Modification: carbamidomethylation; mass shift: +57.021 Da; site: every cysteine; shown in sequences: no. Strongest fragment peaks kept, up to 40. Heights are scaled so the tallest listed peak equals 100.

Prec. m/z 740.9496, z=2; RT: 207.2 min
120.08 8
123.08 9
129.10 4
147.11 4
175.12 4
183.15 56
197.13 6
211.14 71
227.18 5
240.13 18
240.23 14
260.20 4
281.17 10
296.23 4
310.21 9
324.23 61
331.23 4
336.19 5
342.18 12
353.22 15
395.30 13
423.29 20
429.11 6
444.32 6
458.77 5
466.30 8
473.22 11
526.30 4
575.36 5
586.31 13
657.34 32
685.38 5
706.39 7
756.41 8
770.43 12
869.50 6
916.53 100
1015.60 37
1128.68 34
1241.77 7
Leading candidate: (carb)-VPIIVPIMMLAIK, secure, 99%
Monoisotopic mass: 1479.8921 Da
Precursor error: -5.0 ppm
Intensity explained: 63%
Bonds covered: 10 of 12
Observed mass: 1479.885 Da
Matched peaks: [(147.11, "y1 +K"), (260.20, "y2 +I"), (331.23, "y3 +A"), (444.32, "y4 +L"), (575.36, "y5 +M"), (706.39, "y6 +M"), (916.53, "y8 +PI"), (458.77, "y8++"), (1015.60, "y9 +V"), (1128.68, "y10 +I"), (1241.77, "y11 +I"), (240.13, "b2 +(carb)-VP"), (353.22, "b3 +I"), (466.30, "b4 +I"), (129.10, "y1-H2O"), (310.21, "int. IVP"), (324.23, "int. PII"), (342.18, "int. PIM"), (423.29, "int. PIIV"), (473.22, "int. PIMM"), (586.31, "int. PIMML"), (657.34, "int. PIMMLA")]

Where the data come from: Source species: Homo sapiens. Experimental condition: run type: fraction series; strain: HEK293; material: cells; dose: 1 mg peptide; fraction: 03. The proteins underwent trypsin digestion. Fragmented using HCD.